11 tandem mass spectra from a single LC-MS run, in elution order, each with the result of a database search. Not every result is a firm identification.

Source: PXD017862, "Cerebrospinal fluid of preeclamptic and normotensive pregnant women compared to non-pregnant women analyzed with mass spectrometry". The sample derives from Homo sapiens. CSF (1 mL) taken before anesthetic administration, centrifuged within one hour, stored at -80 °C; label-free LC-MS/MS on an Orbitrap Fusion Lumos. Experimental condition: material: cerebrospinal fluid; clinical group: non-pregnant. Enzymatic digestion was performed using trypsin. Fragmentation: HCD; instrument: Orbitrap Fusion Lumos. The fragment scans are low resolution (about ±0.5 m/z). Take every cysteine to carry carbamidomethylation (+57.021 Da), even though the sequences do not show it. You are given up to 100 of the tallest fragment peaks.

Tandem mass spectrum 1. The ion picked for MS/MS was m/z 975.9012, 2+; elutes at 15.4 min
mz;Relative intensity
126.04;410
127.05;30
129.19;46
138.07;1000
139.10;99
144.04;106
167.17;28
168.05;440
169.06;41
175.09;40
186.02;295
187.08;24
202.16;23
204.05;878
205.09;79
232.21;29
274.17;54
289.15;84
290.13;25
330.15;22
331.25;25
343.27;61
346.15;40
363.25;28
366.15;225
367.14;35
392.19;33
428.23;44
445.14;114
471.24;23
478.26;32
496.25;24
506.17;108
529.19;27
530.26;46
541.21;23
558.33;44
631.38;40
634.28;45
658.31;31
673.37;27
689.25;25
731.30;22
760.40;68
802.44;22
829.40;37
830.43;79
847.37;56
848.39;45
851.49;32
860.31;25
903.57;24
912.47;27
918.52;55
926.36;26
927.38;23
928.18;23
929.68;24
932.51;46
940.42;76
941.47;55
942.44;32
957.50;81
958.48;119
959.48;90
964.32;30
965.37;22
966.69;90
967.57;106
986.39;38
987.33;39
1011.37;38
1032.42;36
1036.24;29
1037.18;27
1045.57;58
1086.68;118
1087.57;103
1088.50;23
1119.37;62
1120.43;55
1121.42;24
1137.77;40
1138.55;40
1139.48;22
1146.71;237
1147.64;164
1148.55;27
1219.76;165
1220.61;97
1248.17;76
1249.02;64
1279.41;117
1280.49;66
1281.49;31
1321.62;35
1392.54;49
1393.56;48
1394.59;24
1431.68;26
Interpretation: NSQDIICSNAGTCHCGR isolated at M+1
Certainty: likely, 80%
Other candidates: none found
Marked peaks:
| m/z | ion |
|---|---|
| 175.09 | y(1) |
| 202.16 | b(2) |
| 232.21 | y(2) |
| 330.15 | b(3) |
| 392.19 | y(3) |
| 428.23 | b(4)-NH3 |
| 445.14 | b(4) |
| 529.19 | y(4) |
| 530.26 | a(5) |
| 541.21 | b(5)-NH3 |
| 558.33 | b(5) |
| 689.25 | y(5) |
| 829.40 | y(7)-H2O |
| 847.37 | y(7) |
| 966.69 | precursor-H2O²⁺ |
| 1119.37 | y(10) |
| 1120.43 | y(10) isotope |
| 1279.41 | y(11) |
| 1280.49 | y(11) isotope |
| 1392.54 | y(12) |

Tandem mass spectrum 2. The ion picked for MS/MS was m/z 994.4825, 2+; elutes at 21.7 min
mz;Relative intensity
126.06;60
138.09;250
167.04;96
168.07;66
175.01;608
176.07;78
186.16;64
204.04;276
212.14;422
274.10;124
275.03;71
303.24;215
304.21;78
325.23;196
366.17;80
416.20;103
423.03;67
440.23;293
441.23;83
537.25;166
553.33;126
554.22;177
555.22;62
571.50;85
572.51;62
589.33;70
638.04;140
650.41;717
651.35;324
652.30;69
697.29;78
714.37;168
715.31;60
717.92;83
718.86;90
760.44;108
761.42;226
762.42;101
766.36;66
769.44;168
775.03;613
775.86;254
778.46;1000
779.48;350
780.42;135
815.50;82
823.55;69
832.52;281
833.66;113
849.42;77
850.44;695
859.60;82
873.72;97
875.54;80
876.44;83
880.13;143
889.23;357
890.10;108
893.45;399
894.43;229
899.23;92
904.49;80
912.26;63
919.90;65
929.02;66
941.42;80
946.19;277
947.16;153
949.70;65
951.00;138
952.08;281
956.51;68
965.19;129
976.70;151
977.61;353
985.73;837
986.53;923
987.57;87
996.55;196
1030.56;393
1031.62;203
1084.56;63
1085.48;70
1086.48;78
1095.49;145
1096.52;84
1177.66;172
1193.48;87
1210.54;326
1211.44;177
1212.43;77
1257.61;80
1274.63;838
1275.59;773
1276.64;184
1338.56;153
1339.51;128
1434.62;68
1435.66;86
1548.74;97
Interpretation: PNLDNCPFHDQPHLKR
Certainty: confident, 99%
Other candidates: none found
PTMs: only the fixed ones | Species: Homo sapiens
Marked peaks:
| m/z | ion |
|---|---|
| 175.01 | y(1) |
| 212.14 | b(2) |
| 303.24 | y(2) |
| 325.23 | b(3) |
| 416.20 | y(3) |
| 440.23 | b(4) |
| 441.23 | b(4) isotope |
| 537.25 | b(5)-NH3 |
| 553.33 | y(4) |
| 554.22 | b(5) |
| 555.22 | b(5) isotope |
| 589.33 | y(9)²⁺ |
| 638.04 | y(10)²⁺ |
| 650.41 | y(5) |
| 651.35 | y(5) isotope |
| 697.29 | b(6)-NH3 |
| 714.37 | b(6) |
| 715.31 | b(6) isotope |
| 717.92 | y(11)²⁺ |
| 760.44 | y(6)-H2O |
| 761.42 | y(6)-NH3 |
| 762.42 | y(6)-NH3 isotope |
| 775.03 | y(12)²⁺ |
| 778.46 | y(6) |
| 779.48 | y(6) isotope |
| 823.55 | y(13)-H2O²⁺ |
| 832.52 | y(13)²⁺ |
| 875.54 | y(7)-H2O |
| 876.44 | y(7)-NH3 |
| 889.23 | y(14)²⁺ |
| 893.45 | y(7) |
| 894.43 | y(7) isotope |
| 941.42 | b(8)-NH3 |
| 946.19 | y(15)²⁺ |
| 985.73 | precursor-H2O²⁺ |
| 1030.56 | y(8) |
| 1031.62 | y(8) isotope |
| 1095.49 | b(9) |
| 1096.52 | b(9) isotope |
| 1177.66 | y(9) |
| 1193.48 | b(10)-NH3 |
| 1210.54 | b(10) |
| 1211.44 | b(10) isotope |
| 1257.61 | y(10)-NH3 |
| 1274.63 | y(10) |
| 1275.59 | y(10) isotope |
| 1338.56 | b(11) |
| 1339.51 | b(11) isotope |
| 1434.62 | y(11) |
| 1435.66 | b(12) |
| 1548.74 | y(12) |

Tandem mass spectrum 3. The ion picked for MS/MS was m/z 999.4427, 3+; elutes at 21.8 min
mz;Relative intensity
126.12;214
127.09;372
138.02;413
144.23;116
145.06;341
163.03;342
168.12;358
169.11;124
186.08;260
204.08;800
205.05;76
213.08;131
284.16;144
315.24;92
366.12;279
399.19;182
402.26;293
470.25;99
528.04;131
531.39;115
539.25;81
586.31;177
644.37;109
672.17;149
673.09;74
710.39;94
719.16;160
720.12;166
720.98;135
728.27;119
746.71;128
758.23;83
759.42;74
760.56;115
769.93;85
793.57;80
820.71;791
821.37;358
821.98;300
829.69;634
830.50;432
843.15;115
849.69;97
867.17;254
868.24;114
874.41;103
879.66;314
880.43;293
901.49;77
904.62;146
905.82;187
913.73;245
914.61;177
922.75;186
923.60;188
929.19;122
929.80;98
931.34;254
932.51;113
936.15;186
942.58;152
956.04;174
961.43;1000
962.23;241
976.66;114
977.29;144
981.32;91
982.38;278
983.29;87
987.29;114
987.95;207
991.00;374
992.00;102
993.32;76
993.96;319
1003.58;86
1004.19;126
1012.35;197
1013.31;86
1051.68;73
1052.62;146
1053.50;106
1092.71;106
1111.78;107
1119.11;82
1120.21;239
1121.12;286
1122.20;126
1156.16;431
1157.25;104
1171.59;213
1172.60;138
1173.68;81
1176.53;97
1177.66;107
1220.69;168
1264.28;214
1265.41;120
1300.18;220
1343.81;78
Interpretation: DPADASEAHESSSRGEAGAPGEEDIQ(+0.98)GPTK
Certainty: confident, 98%
Other candidates: none found
PTMs: deamidation on Q26 | Species: Homo sapiens
Marked peaks:
| m/z | ion |
|---|---|
| 213.08 | b(2) |
| 284.16 | b(3) |
| 399.19 | b(4) |
| 402.26 | y(4) |
| 470.25 | b(5) |
| 531.39 | y(5) |
| 539.25 | b(6)-H2O |
| 644.37 | y(6) |
| 849.69 | b(17)²⁺ |
| 913.73 | b(19)²⁺ |
| 961.43 | y(29)³⁺ |
| 1156.16 | y(23)²⁺ |
| 1171.59 | y(11) |
| 1172.60 | y(11) isotope |
| 1220.69 | y(24)²⁺ |
| 1264.28 | y(25)²⁺ |

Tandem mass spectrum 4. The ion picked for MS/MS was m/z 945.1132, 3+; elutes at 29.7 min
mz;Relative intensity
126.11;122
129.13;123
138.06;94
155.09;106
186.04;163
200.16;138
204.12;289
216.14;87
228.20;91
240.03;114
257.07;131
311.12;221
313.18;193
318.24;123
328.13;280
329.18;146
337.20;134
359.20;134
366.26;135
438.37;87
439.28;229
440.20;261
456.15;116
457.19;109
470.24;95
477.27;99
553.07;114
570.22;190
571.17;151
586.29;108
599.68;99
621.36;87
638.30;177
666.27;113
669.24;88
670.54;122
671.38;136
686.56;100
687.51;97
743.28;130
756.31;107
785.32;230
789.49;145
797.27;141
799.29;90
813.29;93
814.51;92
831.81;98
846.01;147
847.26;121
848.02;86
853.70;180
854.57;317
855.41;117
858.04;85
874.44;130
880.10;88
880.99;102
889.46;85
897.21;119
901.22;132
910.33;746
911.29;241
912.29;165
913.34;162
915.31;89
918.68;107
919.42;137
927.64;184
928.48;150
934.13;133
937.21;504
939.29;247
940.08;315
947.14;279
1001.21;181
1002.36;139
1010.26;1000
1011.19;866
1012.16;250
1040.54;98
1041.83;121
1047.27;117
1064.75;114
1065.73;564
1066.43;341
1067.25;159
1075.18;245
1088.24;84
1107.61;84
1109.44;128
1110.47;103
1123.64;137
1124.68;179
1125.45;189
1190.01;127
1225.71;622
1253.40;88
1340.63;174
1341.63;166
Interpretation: Q(+0.98)AQQMVQPQSPVAVSQSKPGCYDNGK
Certainty: possible, 55%
Other candidates: QAQQ(+0.98)MVQPQSPVAVSQSKPGCYDNGK (unlikely, 20%); QAQ(+0.98)QMVQPQSPVAVSQSKPGCYDNGK (unlikely, 15%); QAQQMVQPQ(+0.98)SPVAVSQSKPGCYDNGK (unlikely, 5%)
Too few site-determining ions to place the modification firmly.
Species: Homo sapiens
Marked peaks, assuming the first:
| m/z | ion |
|---|---|
| 204.12 | y(2) |
| 311.12 | b(3)-H2O |
| 318.24 | y(3) |
| 570.22 | b(5)-H2O |
| 669.24 | b(6)-H2O |
| 756.31 | y(6) |
| 813.29 | y(7) |
| 910.33 | y(8) |
| 911.29 | y(8) isotope |
| 939.29 | precursor-H2O³⁺ |
| 1010.26 | y(19)²⁺ |
| 1040.54 | b(9) |
| 1109.44 | b(10)-H2O |
| 1110.47 | b(10)-H2O isotope |
| 1123.64 | y(21)²⁺ |
| 1125.45 | y(10) |
| 1253.40 | y(11) or y(23)²⁺ |
| 1340.63 | y(12) |
| 1341.63 | y(12) isotope |

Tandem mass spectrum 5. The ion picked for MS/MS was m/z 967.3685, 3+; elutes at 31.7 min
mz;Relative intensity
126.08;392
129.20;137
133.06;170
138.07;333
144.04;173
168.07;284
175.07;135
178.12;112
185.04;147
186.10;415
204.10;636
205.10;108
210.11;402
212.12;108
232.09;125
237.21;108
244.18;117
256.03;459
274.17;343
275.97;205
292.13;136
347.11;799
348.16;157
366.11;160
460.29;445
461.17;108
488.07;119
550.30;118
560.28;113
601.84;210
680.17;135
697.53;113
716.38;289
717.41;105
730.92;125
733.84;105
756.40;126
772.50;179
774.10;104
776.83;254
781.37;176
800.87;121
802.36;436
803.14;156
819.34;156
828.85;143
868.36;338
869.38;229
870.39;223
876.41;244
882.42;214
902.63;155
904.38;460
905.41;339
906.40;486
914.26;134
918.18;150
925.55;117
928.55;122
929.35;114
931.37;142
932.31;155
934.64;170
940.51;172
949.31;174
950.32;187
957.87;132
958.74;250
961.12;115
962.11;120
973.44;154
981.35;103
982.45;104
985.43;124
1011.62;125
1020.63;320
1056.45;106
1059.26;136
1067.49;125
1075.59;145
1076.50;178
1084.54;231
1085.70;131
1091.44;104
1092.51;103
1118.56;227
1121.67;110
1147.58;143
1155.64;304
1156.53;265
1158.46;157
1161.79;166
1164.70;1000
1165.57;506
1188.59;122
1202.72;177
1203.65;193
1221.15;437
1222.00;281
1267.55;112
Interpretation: DCALICQCQN(+0.98)GADCDHISGQCTCR
Certainty: possible, 40%
Other candidates: DCALICQCQNGADCDHISGQ(+0.98)CTCR (unlikely, 5%)
Too few site-determining ions to place the modification firmly.
Marked peaks, assuming the first:
| m/z | ion |
|---|---|
| 175.07 | y(1) |
| 275.97 | b(2) |
| 347.11 | b(3) |
| 460.29 | b(4) |
| 461.17 | b(4) isotope |
| 781.37 | y(6) |
| 868.36 | y(7) |
| 869.38 | y(7) isotope |
| 876.41 | y(15)²⁺ |
| 940.51 | y(16)²⁺ |
| 981.35 | y(8) |
| 1020.63 | y(17)²⁺ |
| 1084.54 | y(18)²⁺ |
| 1118.56 | y(9) |
| 1164.70 | y(19)²⁺ |
| 1221.15 | y(20)²⁺ |

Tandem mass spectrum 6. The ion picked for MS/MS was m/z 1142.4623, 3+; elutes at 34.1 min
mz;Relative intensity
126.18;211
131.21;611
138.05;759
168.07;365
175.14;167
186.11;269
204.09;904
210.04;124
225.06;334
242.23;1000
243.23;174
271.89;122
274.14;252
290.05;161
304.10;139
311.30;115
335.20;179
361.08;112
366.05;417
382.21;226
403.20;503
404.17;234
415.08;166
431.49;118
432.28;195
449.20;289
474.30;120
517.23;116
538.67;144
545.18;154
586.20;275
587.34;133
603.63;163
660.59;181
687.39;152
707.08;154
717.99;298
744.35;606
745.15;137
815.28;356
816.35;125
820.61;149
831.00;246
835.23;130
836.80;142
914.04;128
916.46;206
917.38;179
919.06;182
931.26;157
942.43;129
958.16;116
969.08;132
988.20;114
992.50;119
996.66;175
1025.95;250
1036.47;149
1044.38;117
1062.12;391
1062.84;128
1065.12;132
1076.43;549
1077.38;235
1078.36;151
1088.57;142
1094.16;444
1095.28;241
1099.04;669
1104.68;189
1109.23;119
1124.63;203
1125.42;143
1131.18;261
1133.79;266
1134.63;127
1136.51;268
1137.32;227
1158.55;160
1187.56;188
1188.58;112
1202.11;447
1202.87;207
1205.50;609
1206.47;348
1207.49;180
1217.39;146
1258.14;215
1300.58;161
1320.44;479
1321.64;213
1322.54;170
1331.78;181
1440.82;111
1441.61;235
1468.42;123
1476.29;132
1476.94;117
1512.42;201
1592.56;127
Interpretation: IQ(+0.98)CAAGYEQSEHNVCQDIDECTAGTHNCR isolated at M+1
Certainty: probable, 90%
Other candidates: none found
PTMs: deamidation on Q2 | Species: Homo sapiens
Marked peaks:
| m/z | ion |
|---|---|
| 168.07 | y(2)²⁺ |
| 175.14 | y(1) |
| 225.06 | y(3)²⁺ or b(2)-H2O |
| 335.20 | y(2) |
| 403.20 | b(3) |
| 449.20 | y(3) |
| 474.30 | b(4) |
| 517.23 | a(5) |
| 545.18 | b(5) |
| 586.20 | y(4) |
| 587.34 | y(4) isotope |
| 687.39 | y(5) |
| 744.35 | y(6) |
| 745.15 | y(6) isotope |
| 815.28 | y(7) |
| 816.35 | y(7) isotope |
| 916.46 | y(8) |
| 919.06 | y(15)²⁺ |
| 996.66 | b(17)²⁺ |
| 1076.43 | y(9) |
| 1077.38 | y(9) isotope |
| 1094.16 | y(18)²⁺ |
| 1158.55 | y(19)²⁺ |
| 1202.11 | y(20)²⁺ |
| 1205.50 | y(10) |
| 1206.47 | y(10) isotope |
| 1320.44 | y(11) |
| 1440.82 | y(24)²⁺ |
| 1476.29 | y(25)²⁺ |

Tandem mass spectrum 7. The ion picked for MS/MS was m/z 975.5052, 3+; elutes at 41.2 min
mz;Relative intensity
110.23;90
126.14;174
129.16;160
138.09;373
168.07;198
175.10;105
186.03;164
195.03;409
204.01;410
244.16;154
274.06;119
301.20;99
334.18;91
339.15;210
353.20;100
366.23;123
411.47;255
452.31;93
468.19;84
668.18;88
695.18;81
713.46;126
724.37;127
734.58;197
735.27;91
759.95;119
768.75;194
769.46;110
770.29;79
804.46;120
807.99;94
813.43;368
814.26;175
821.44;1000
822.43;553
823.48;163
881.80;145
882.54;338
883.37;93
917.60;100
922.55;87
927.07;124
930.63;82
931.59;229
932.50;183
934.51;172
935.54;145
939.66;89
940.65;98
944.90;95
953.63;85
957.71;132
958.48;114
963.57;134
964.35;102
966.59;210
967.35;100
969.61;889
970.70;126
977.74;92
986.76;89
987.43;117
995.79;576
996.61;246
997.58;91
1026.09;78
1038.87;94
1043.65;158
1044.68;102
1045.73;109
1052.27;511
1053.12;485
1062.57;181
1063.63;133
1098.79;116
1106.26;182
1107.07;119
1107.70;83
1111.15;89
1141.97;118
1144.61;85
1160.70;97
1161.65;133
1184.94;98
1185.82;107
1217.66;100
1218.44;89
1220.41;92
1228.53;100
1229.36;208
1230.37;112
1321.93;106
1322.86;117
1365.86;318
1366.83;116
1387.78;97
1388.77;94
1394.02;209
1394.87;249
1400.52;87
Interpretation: HGSGESSAPLRVETQPEVQLPGPAPNLR isolated at M+1
Certainty: probable, 85%
Other candidates: none found
PTMs: none | Species: Homo sapiens
Marked peaks:
| m/z | ion |
|---|---|
| 175.10 | y(1) |
| 195.03 | b(2) |
| 339.15 | b(4) |
| 468.19 | b(5) |
| 695.18 | b(8)-H2O |
| 713.46 | b(8) |
| 724.37 | y(7) |
| 804.46 | y(8)-NH3 |
| 821.44 | y(8) |
| 822.43 | y(8) isotope |
| 881.80 | b(17)²⁺ or y(25)³⁺ |
| 931.59 | b(18)²⁺ |
| 934.51 | y(9) |
| 995.79 | b(19)²⁺ |
| 1052.27 | b(20)²⁺ |
| 1062.57 | y(10) |
| 1063.63 | y(10) isotope |
| 1106.26 | y(20)²⁺ |
| 1141.97 | y(21)²⁺ |
| 1144.61 | y(11)-NH3 |
| 1161.65 | y(11) |
| 1321.93 | y(25)²⁺ |
| 1387.78 | y(13) |
| 1388.77 | y(13) isotope |
| 1394.02 | y(27)²⁺ |

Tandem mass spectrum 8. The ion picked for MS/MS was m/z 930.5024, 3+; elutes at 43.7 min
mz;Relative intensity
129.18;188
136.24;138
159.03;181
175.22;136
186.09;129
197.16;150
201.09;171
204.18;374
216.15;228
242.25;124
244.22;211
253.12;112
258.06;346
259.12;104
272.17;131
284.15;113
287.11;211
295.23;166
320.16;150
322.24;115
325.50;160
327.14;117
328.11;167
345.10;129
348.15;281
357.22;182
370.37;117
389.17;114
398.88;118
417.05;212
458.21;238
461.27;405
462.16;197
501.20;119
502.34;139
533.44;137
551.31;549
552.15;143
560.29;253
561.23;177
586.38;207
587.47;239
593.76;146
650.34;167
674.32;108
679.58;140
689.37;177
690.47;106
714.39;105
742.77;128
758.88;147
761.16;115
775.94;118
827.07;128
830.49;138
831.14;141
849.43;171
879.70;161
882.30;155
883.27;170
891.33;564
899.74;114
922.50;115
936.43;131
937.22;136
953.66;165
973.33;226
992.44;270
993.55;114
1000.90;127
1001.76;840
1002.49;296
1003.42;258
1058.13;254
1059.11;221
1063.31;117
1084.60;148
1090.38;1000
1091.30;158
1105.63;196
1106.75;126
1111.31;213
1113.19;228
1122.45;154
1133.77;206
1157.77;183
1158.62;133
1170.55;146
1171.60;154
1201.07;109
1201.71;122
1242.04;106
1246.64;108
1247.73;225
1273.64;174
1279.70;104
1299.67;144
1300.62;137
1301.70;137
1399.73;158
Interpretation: EGAMSAQLGYPVVGWHIAN(+0.98)KKPPLPK
Certainty: probable, 95%
Other candidates: none found
PTMs: deamidation on N19 | Species: Homo sapiens
Marked peaks:
| m/z | ion |
|---|---|
| 159.03 | immonium W |
| 244.22 | y(2) |
| 258.06 | b(3) |
| 357.22 | y(3) |
| 389.17 | b(4) |
| 458.21 | b(5)-H2O |
| 551.31 | y(5) |
| 552.15 | y(5) isotope |
| 679.58 | y(6) |
| 891.33 | y(16)²⁺ |
| 922.50 | y(8) |
| 973.33 | y(17)²⁺ |
| 1001.76 | y(18)²⁺ |
| 1058.13 | y(19)²⁺ |
| 1105.63 | b(11) |
| 1122.45 | y(20)²⁺ |
| 1157.77 | y(21)²⁺ |
| 1201.07 | y(22)²⁺ |
| 1273.64 | b(24)²⁺ |

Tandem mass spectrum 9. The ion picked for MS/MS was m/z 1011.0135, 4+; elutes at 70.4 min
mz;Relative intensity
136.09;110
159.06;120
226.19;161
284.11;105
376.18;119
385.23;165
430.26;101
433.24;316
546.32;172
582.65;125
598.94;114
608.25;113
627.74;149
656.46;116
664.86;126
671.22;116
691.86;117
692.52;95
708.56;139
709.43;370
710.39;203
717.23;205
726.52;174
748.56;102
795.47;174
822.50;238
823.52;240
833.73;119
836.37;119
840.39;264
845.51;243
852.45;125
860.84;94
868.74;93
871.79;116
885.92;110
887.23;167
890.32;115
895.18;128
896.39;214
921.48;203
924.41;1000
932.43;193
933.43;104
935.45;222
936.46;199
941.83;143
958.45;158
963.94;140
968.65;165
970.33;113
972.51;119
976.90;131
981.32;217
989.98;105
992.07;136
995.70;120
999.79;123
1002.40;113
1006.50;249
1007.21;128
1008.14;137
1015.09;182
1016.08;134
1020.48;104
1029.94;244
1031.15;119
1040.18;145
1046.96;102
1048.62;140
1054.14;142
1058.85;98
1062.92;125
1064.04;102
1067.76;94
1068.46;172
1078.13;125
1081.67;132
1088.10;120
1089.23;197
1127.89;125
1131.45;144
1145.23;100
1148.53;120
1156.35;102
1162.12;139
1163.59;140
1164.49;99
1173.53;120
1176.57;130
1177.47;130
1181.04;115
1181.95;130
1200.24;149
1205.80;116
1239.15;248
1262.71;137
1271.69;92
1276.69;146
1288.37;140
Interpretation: SSQSLLHSNGYNYLDWYLQKPGQSPQLLIYLGSNR isolated at M+1
Certainty: probable, 90%
Other candidates: none found
PTMs: none | Species: Homo sapiens
Marked peaks:
| m/z | ion |
|---|---|
| 136.09 | immonium Y |
| 159.06 | immonium W |
| 376.18 | y(3) |
| 433.24 | y(4) |
| 546.32 | y(5) |
| 709.43 | y(6) |
| 710.39 | y(6) isotope |
| 726.52 | b(13)²⁺ |
| 822.50 | y(7) |
| 840.39 | b(8) or b(15)²⁺ |
| 924.41 | b(16)-H2O²⁺ |
| 1015.09 | b(17)²⁺ |
| 1048.62 | y(9) |
| 1088.10 | y(19)²⁺ |
| 1239.15 | y(21)²⁺ or b(21)-H2O²⁺ |
| 1276.69 | b(22)²⁺ |

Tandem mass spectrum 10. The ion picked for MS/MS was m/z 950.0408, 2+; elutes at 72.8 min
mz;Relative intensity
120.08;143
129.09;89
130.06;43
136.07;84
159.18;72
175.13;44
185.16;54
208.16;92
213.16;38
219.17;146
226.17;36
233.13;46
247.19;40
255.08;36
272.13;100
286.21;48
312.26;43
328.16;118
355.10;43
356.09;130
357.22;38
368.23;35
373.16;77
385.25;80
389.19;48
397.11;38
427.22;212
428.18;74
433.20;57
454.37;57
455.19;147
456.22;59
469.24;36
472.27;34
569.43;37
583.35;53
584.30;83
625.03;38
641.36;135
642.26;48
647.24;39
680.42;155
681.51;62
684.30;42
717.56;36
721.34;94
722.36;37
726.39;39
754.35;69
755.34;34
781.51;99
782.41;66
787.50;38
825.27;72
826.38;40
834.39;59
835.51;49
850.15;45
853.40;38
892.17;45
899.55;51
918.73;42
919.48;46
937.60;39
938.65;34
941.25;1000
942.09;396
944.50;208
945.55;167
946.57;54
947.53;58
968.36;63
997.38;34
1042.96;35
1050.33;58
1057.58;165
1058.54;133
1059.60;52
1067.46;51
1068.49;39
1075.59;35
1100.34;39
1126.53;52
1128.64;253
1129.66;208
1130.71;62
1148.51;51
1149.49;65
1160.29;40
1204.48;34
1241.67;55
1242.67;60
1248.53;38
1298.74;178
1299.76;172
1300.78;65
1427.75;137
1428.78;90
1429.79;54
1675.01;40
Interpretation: QPFVQ(+0.98)GLALYTPVVLPR
Certainty: probable, 90%
Other candidates: none found
PTMs: deamidation on Q5 | Species: Homo sapiens
Marked peaks:
| m/z | ion |
|---|---|
| 120.08 | immonium F |
| 136.07 | immonium Y |
| 175.13 | y(1) |
| 208.16 | b(2)-H2O |
| 226.17 | b(2) |
| 255.08 | y(2)-NH3 |
| 272.13 | y(2) |
| 355.10 | b(3)-H2O |
| 356.09 | b(3)-NH3 |
| 357.22 | b(3)-NH3 isotope |
| 368.23 | y(3)-NH3 |
| 373.16 | b(3) |
| 385.25 | y(3) |
| 455.19 | b(4)-NH3 |
| 456.22 | b(4)-NH3 isotope |
| 472.27 | b(4) |
| 584.30 | b(5)-NH3 |
| 680.42 | y(6) |
| 681.51 | y(6) isotope |
| 754.35 | b(7)-NH3 |
| 755.34 | b(7)-NH3 isotope |
| 781.51 | y(7) |
| 941.25 | precursor-H2O²⁺ |
| 944.50 | y(8) |
| 1057.58 | y(9) |
| 1058.54 | y(9) isotope |
| 1128.64 | y(10) |
| 1129.66 | y(10) isotope |
| 1241.67 | y(11) |
| 1298.74 | y(12) |
| 1299.76 | y(12) isotope |
| 1427.75 | y(13) |
| 1428.78 | y(13) isotope |

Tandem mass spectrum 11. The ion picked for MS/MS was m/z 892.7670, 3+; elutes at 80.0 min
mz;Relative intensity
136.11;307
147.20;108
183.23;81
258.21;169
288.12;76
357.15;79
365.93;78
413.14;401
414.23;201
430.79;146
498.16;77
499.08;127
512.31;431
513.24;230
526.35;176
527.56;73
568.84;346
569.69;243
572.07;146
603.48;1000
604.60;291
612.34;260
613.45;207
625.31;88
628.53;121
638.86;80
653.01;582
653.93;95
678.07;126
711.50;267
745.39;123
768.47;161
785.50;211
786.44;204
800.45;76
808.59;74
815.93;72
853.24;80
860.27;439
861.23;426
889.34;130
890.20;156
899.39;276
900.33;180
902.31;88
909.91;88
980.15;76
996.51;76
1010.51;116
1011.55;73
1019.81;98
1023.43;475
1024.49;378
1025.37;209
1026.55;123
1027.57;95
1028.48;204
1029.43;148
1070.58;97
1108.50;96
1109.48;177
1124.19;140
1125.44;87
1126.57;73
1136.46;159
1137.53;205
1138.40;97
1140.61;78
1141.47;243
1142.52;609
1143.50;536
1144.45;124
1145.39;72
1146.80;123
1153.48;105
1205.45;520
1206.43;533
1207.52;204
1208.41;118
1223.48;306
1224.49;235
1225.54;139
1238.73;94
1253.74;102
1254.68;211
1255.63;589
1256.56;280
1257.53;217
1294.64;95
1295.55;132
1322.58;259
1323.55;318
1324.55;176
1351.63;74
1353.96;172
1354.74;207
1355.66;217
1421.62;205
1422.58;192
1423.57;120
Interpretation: unidentified